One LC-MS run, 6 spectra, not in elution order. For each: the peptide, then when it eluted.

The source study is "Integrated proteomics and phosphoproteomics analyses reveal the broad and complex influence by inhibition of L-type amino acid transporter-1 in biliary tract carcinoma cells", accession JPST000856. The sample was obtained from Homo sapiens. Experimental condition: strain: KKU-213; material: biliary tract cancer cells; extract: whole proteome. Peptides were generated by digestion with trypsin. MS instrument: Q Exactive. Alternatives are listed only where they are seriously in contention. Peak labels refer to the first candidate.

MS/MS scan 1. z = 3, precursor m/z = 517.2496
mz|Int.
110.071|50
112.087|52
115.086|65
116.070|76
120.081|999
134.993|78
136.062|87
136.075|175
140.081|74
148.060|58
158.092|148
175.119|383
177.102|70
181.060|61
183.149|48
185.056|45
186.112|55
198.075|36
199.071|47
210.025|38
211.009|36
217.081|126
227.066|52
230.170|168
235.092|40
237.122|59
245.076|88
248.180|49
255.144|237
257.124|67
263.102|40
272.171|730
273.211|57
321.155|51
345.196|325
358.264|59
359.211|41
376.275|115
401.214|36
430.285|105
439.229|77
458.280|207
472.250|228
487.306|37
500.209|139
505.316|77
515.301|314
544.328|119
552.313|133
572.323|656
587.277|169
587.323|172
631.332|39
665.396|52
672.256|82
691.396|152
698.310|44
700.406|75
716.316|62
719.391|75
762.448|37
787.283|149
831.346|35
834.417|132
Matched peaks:
- 175.119: y1
- 272.171: y2
- 401.214: y3
- 472.250: y4
- 587.277: y5
- 716.316: y6
- 831.346: y7
- 345.196: b1
- 458.280: b2
- 515.301: b3
- 572.323: b4
- 719.391: b5
- 834.417: b6
- 158.092: y1-NH3
- 255.144: y2-NH3
- 698.310: y6-H2O
- 430.285: a2
- 487.306: a3
- 544.328: a4
- 691.396: a5
- 217.081: DE-CO internal
- 227.066: DE-H2O internal
- 245.076: DE internal
- 263.102: FD internal
- 112.087: imm(R-NH3)
- 120.081: imm(F)
- 230.170: intact tag
Ranked matches:
1. [TMT6plex]-DLGGFDEDAEPR - 99%
RT (min): 81.7

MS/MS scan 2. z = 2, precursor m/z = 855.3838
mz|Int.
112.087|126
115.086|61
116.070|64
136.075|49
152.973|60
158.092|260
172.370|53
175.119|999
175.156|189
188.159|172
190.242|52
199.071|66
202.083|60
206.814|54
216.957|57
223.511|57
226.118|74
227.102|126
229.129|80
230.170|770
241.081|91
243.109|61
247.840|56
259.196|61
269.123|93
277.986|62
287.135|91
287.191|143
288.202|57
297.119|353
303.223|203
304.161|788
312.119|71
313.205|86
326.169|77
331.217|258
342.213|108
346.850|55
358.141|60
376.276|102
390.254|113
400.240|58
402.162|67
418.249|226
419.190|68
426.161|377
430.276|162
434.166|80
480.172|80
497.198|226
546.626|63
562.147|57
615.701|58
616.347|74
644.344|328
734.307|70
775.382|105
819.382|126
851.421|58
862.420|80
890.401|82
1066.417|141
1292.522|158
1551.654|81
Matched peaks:
- 175.119: y1
- 304.161: y2
- 419.190: y3
- 734.307: y6
- 1066.417: y9
- 1292.522: y11
- 331.217: b1
- 418.249: b2
- 644.344: b4
- 775.382: b5
- 862.420: b6
- 158.092: y1-NH3
- 287.135: y2-NH3
- 402.162: y3-NH3
- 400.240: b2-H2O
- 303.223: a1
- 390.254: a2
- 616.347: a4
- 202.083: SN internal
- 227.102: PE internal
- 358.141: PEM internal
- 112.087: imm(R-NH3)
- 230.170: intact tag
Ranked matches:
1. [TMT6plex]-TSPEMSNSNNDER - 99%
RT (min): 41.4

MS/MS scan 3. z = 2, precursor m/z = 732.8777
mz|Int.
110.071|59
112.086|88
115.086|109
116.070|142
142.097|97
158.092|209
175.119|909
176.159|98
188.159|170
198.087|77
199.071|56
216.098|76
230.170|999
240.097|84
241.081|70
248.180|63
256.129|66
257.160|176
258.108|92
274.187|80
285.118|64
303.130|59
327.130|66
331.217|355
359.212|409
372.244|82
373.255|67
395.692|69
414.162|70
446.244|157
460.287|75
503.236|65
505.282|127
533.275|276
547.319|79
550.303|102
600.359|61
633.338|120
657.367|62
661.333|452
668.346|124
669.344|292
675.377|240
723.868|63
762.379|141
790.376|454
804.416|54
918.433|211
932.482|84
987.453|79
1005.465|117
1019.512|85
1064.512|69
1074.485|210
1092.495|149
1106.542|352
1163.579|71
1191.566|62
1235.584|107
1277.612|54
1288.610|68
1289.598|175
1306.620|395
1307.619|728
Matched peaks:
- 175.119: y1
- 274.187: y2
- 373.255: y3
- 460.287: y4
- 547.319: y5
- 675.377: y6
- 804.416: y7
- 932.482: y8
- 1019.512: y9
- 1106.542: y10
- 359.212: b1
- 446.244: b2
- 533.275: b3
- 661.333: b4
- 790.376: b5
- 918.433: b6
- 1005.465: b7
- 1092.495: b8
- 1191.566: b9
- 158.092: y1-NH3
- 257.160: y2-NH3
- 657.367: y6-H2O
- 987.453: b7-H2O
- 1074.485: b8-H2O
- 331.217: a1
- 505.282: a3
- 633.338: a4
- 762.379: a5
- 1163.579: a9
- 723.868: p-H2O++
- 198.087: SQ-H2O internal
- 216.098: SQ internal
- 240.097: QE-H2O internal
- 258.108: QE internal
- 285.118: SSQ-H2O internal
- 303.130: SSQ internal
- 112.086: imm(R-NH3)
- 230.170: intact tag
Ranked matches:
1. [TMT6plex]-ESSQEQSSVVR - 99%
RT (min): 40.5

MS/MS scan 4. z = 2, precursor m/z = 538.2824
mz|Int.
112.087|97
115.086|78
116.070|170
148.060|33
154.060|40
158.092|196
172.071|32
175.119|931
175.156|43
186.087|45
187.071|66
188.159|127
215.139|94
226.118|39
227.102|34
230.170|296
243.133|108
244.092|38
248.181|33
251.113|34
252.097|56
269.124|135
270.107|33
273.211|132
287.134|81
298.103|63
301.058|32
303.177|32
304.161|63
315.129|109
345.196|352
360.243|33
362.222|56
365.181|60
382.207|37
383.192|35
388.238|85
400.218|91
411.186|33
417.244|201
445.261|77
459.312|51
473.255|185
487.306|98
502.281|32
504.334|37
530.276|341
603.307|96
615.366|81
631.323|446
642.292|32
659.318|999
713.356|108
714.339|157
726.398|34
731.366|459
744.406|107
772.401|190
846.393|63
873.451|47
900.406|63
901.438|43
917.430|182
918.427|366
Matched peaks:
- 175.119: y1
- 304.161: y2
- 417.244: y3
- 603.307: y5
- 731.366: y6
- 345.196: b1
- 473.255: b2
- 530.276: b3
- 659.318: b4
- 772.401: b5
- 901.438: b6
- 158.092: y1-NH3
- 287.134: y2-NH3
- 400.218: y3-NH3
- 713.356: y6-H2O
- 714.339: y6-NH3
- 642.292: b4-NH3
- 445.261: a2
- 502.281: a3
- 631.323: a4
- 744.406: a5
- 873.451: a6
- 186.087: QG internal
- 187.071: GE internal
- 215.139: EL-CO internal
- 243.133: EL internal
- 315.129: QGE internal
- 112.087: imm(R-NH3)
- 230.170: intact tag
Ranked matches:
1. [TMT6plex]-DQGELER - 99%
RT (min): 41.1

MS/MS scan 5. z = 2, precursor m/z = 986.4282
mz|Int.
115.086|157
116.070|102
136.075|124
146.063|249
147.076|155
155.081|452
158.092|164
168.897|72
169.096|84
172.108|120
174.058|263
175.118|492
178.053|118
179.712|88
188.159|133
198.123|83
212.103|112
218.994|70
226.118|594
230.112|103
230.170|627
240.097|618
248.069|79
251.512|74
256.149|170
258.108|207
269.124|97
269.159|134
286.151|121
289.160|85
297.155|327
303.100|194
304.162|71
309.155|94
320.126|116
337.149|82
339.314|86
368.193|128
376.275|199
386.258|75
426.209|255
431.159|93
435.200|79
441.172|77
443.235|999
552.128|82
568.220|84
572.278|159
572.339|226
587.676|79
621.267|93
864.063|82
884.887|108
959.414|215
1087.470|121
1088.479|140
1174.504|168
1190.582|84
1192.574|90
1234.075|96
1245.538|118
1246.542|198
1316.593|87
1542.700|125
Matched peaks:
- 175.118: y1
- 289.160: y3
- 443.235: y5
- 572.278: y6
- 959.414: y11
- 1087.470: y13
- 1174.504: y14
- 1245.538: y15
- 174.058: b1
- 303.100: b2
- 431.159: b3
- 158.092: y1-NH3
- 426.209: y5-NH3
- 146.063: a1
- 212.103: PGG internal
- 226.118: PGA internal
- 230.112: AAS internal
- 269.124: PGGG internal
- 297.155: PGAA internal
- 368.193: PGAAA internal
- 1088.479: y13 isotope
Ranked matches:
1. [Acetyl]-MEQPGAAASGAGGGSEEPGGGR - 99%
RT (min): 59.9

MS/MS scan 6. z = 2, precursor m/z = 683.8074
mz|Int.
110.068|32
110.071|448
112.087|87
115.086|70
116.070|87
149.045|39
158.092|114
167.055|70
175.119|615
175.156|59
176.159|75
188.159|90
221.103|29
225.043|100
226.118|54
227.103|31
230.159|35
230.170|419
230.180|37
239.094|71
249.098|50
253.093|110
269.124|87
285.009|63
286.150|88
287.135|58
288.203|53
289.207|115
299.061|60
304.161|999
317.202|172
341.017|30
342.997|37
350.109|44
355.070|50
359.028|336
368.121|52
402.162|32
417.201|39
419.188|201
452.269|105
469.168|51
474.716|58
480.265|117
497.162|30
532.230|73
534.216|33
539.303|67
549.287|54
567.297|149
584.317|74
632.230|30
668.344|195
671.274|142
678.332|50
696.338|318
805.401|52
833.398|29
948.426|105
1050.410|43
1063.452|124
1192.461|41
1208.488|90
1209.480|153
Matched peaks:
- 175.119: y1
- 304.161: y2
- 419.188: y3
- 534.216: y4
- 671.274: y5
- 1050.410: y8
- 317.202: b1
- 480.265: b2
- 567.297: b3
- 696.338: b4
- 833.398: b5
- 417.201: b5++
- 948.426: b6
- 474.716: b6++
- 1063.452: b7
- 532.230: b7++
- 158.092: y1-NH3
- 286.150: y2-H2O
- 287.135: y2-NH3
- 402.162: y3-NH3
- 549.287: b3-H2O
- 678.332: b4-H2O
- 289.207: a1
- 452.269: a2
- 539.303: a3
- 668.344: a4
- 805.401: a5
- 253.093: HD internal
- 368.121: HDD internal
- 469.168: SEHD internal
- 497.162: EHDD internal
- 110.071: imm(H)
- 112.087: imm(R-NH3)
- 230.170: intact tag
Ranked matches:
1. [TMT6plex]-SYSEHDDER - 99%
RT (min): 33.8